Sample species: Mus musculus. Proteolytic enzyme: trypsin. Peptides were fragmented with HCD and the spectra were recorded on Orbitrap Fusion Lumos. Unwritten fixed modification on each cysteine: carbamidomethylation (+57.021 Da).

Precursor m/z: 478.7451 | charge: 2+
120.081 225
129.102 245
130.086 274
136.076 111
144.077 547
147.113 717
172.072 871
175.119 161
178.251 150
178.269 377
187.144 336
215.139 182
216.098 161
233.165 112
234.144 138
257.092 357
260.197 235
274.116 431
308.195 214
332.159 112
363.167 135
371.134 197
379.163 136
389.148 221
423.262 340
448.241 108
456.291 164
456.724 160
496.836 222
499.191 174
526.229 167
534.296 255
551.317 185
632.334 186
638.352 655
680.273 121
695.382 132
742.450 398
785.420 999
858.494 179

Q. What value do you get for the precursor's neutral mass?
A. 955.476 Da, which is the difference m/z − 1.00728 multiplied by 2.

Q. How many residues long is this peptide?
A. The peptide is 9 residues long.

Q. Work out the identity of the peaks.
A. 147.11 y1 +K, 234.14 y2 +S, 551.32 y5 +LGF, 638.35 y6 +S, 785.42 y7 +F, 172.07 b2 +NG, 129.10 y1-H2O, 130.09 y1-NH3, 534.30 y5-NH3, 389.15 b4-NH3, 144.08 a2, 120.08 F immonium

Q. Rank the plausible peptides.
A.
1. NGFSLGFSK (0.98)